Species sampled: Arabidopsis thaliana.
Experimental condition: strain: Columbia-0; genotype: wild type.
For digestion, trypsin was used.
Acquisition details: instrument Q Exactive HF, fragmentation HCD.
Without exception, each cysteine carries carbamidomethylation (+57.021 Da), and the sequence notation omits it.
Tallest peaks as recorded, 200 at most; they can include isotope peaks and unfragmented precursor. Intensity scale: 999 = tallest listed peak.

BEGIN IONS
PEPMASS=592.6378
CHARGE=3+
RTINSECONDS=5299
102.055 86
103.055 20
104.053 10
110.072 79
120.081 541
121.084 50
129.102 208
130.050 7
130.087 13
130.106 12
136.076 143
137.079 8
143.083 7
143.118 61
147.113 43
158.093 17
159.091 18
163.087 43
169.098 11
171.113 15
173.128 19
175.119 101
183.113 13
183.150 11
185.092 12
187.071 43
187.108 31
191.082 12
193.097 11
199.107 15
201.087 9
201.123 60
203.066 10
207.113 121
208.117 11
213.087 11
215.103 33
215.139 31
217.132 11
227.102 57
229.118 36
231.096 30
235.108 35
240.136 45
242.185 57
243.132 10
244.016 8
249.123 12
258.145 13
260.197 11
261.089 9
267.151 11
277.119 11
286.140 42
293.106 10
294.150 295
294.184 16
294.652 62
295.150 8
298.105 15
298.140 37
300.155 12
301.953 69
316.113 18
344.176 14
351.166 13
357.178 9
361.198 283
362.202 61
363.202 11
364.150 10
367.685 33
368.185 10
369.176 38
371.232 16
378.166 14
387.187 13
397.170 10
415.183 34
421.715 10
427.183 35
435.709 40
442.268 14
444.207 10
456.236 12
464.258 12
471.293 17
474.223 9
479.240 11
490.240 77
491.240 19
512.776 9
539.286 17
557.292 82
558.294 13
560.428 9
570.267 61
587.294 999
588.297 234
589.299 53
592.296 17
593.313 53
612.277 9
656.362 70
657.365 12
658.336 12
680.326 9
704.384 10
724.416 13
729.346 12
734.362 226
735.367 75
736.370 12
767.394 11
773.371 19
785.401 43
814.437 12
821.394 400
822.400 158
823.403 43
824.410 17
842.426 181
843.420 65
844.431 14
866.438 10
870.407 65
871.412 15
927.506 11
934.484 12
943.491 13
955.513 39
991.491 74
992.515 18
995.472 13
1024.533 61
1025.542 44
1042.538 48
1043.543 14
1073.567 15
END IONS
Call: LKEADVEGLSFPEWR (confident, 99%)
Theoretical neutral mass: 1774.8890 Da | Share of listed intensity explained: 77% | Precursor neutral mass: 1774.892 Da
Labelled peaks:
y4	587.294
F immonium	120.081
y6	821.394
y4^2	294.150
y2	361.198
y4 isotope	588.297
y5	734.362
b8	842.426
y6 isotope	822.400
internal-SF-CO	207.113
y1	175.119
E immonium	102.055
b5	557.292
y3	490.240
y5 isotope	735.367
y8	991.491
b6	656.362
y4^2 isotope	294.652
internal-GL-CO	143.118
b10-H2O	1024.533
y4-NH3	570.267
y2 isotope	362.202
internal-LS	201.123
b2	242.185
internal-PE	227.102
y4 2nd isotope	589.299
F immonium isotope	121.084
b10	1042.538
internal-KE-H2O	240.136
b10-H2O isotope	1025.542
b7	785.401
internal-AD	187.071
y6 2nd isotope	823.403
internal-ADV	286.140
b9	955.513
internal-VE	229.118
internal-SF	235.108
internal-EADV	415.183
y5^2	367.685
internal-DV	215.103
internal-DV-CO	187.108
internal-LS-CO	173.128
y3 isotope	491.240
W immonium	159.091
internal-EAD	316.113
b5-H2O	539.286
y6 3rd isotope	824.410
y1-NH3	158.093
b3	371.232
internal-PE-CO	199.107
internal-GL	171.113
internal-EAD-H2O	298.105
b10 isotope	1043.543
b4	442.268
b5 isotope	558.294
internal-EGLS	387.187
internal-LS-H2O	183.113
internal-KE	258.145
y7	934.484
b6 isotope	657.365
internal-EGL	300.155
y5 2nd isotope	736.370
b7-H2O	767.394
internal-SF-CO isotope	208.117
y2 2nd isotope	363.202
internal-KEAD	444.207
y5^2 isotope	368.185
b8^2	421.715
internal-EA	201.087